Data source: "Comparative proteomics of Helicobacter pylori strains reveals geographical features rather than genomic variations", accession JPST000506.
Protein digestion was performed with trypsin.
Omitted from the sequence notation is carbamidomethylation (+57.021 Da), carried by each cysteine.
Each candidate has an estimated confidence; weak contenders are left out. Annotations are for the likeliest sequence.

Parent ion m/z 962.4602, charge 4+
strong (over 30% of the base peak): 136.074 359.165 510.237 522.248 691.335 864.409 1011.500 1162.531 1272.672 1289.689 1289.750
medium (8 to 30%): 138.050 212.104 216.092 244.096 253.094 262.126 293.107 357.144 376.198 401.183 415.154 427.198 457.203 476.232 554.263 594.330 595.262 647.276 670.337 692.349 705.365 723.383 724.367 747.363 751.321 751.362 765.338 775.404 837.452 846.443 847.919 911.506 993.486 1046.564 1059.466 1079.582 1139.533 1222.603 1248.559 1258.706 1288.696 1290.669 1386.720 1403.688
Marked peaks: 594.330 y_4; 723.383 y_5; 1289.689 y_10; 1403.688 y_11; 765.338 b_7; 864.409 b_8; 1011.500 b_9; 1139.533 b_10; 705.365 y_5-H2O; 1046.564 y_8-NH3; 1272.672 y_10-NH3; 1386.720 y_11-NH3; 993.486 b_9-H2O; 1222.603 b_11-H2O; 136.074 imm. Y
Proposed sequence: IGVHDNEVFQTLYYEAMM[+15.9949]TGQNPENLIEQYRK - 30% / IGVHDNEVFQTLYYEAM[+15.9949]MTGQNPENLIEQYRK - 25% / another sequence or form - 45%